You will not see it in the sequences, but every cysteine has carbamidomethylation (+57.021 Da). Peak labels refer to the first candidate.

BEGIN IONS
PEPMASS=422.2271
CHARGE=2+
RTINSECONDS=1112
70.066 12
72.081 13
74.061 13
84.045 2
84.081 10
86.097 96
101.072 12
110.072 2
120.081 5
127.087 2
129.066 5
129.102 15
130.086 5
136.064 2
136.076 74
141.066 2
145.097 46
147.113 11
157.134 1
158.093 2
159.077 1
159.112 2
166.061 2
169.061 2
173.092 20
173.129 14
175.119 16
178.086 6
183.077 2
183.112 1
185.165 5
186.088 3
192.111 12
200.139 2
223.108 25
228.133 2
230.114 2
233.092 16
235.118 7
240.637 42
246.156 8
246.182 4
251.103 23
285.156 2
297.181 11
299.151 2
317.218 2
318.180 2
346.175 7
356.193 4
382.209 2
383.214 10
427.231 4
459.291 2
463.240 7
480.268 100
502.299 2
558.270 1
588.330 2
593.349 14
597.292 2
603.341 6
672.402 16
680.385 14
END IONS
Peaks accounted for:
- y1 +R, 175.119
- y2 +A, 246.156
- y3 +H, 383.214
- y4 +P, 480.268
- y4²⁺, 240.637
- y5 +L, 593.349
- y5²⁺, 297.181
- y6 +S, 680.385
- b2 +YS, 251.103
- y1-NH3, 158.093
- y4-NH3, 463.240
- b2-H2O, 233.092
- b3-H2O, 346.175
- a2, 223.108
- internal-PH, 235.118
- P immonium, 70.066
- L/I immonium, 86.097
- H immonium, 110.072
- Y immonium, 136.076
Interpretation: YSLPHAR (very high)
Molecular formula: C38H58N12O10
Precursor error: -0.3 ppm
Matched intensity: 64%
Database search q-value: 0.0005
Protein's organism: Frankia alni

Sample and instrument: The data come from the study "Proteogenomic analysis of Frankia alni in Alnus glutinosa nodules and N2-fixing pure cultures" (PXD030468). Source species: Frankia alni. Recorded for this sample: strain: ACN14a. The protein sample was treated with trypsin for digestion. The measurements were made on Q Exactive HF.